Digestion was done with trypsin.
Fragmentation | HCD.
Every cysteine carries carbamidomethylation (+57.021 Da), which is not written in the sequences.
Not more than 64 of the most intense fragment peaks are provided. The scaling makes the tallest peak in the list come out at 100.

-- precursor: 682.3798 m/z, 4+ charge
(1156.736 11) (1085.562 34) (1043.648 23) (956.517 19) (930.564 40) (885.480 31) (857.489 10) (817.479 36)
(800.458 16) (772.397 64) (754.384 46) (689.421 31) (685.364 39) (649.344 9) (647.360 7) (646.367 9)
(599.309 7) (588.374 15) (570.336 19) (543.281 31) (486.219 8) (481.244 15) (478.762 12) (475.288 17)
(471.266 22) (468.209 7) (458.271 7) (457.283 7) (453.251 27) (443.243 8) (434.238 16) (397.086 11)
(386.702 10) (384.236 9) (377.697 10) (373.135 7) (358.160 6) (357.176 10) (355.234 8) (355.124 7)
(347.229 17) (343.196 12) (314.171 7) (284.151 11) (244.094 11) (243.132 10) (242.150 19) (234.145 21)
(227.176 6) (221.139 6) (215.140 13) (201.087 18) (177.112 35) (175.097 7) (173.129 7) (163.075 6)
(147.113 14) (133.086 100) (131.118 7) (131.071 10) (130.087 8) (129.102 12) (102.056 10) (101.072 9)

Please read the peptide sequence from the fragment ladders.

The 4+ precursor at m/z 682.3798 corresponds to a neutral mass of 2725.490 Da.

Beginning at water plus a proton (19.018), read the y ions from the C-terminus:
y1 147.113: +128.095 = K
y2 234.145: +87.032 = S
y3 347.229: +113.084 = L/I
y4 475.288: +128.059 = Q
y5 588.374: +113.086 = L/I
y6 689.421: +101.047 = T
y7 817.479: +128.058 = Q
y8 930.564: +113.085 = L/I
y9 1043.648: +113.084 = L/I
y10 1156.736: +113.088 = L/I
Mass difference, last y ion to MH+: 1569.76 = an open gap

The b ions, taken from the N-terminus, build up from a proton (1.007):
b? 384.236: +383.229 = an open gap
b? 471.266: +87.030 = S
b? 570.336: +99.070 = V
b? 685.364: +115.028 = D
b? 772.397: +87.033 = S
b? 885.480: +113.083 = L/I
b? 956.517: +71.037 = A
b? 1085.562: +129.045 = E

Given the precursor mass, the b ion at 1085.562 and the y ion at 1156.736 break bonds that are 485.21 apart: an open gap

The steps fix {383.229}SVDSLAE{485.21}LLLQTLQLSK, where a mass stands for residues that they leave open. Each L may be isoleucine.

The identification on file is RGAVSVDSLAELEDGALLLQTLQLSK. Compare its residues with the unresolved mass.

Gap 383.229 -> RGAV (383.228)
Gap 485.21 -> LEDGA (485.212)
Total: 2725.486 Da calculated, 2725.490 Da from the precursor.

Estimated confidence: 99%
Fragment matches: 101.072 (imm(Q)), 102.056 (imm(E)), 129.102 (y1-18), 130.087 (y1-17), 147.113 (y1), 201.087 (int. AE), 215.140 (int. TL), 227.176 (int. LL), 234.145 (y2), 242.150 (int. LQ), 243.132 (int. EL), 244.094 (int. DGA), 314.171 (int. LAE), 343.196 (int. LQT), 347.229 (y3), 355.234 (int. LLQ), 357.176 (int. DGAL), 358.160 (int. LED), 373.135 (int. EDGA), 377.697 (b8-18^2+), 384.236 (b4), 386.702 (b8^2+), 434.238 (b9-18^2+), 443.243 (b9^2+), 471.266 (b5), 475.288 (y4), 478.762 (b10^2+), 543.281 (b11^2+), 570.336 (b6), 588.374 (y5), 685.364 (b7), 689.421 (y6), 754.384 (b8-18), 772.397 (b8), 800.458 (y7-17), 817.479 (y7), 857.489 (a9), 885.480 (b9), 930.564 (y8), 956.517 (b10), 1043.648 (y9), 1085.562 (b11), 1156.736 (y10)